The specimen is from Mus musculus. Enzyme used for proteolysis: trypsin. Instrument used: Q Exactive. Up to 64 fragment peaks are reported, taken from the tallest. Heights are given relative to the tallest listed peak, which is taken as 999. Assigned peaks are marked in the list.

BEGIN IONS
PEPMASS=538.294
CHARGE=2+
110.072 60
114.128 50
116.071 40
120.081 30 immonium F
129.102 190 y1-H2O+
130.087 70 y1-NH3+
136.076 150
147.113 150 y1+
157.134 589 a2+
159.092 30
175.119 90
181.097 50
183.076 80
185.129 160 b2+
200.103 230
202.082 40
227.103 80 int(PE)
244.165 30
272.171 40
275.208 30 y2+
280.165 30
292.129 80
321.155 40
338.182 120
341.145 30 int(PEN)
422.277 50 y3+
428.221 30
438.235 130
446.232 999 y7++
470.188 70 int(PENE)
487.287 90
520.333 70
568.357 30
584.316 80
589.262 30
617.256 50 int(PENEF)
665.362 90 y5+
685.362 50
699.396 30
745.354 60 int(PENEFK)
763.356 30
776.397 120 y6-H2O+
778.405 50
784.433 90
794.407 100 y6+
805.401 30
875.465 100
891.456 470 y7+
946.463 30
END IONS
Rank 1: ALPENEFKK, 0.99
Molecular formula: C49H78N12O15
Theoretical neutral mass: 1074.5710 Da
Matched intensity: 62%
Backbone bonds with an ion: 6 of 8
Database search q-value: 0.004
Measured neutral mass: 1074.573 Da
Order not shown by the fragments: A1-L2, N5-E6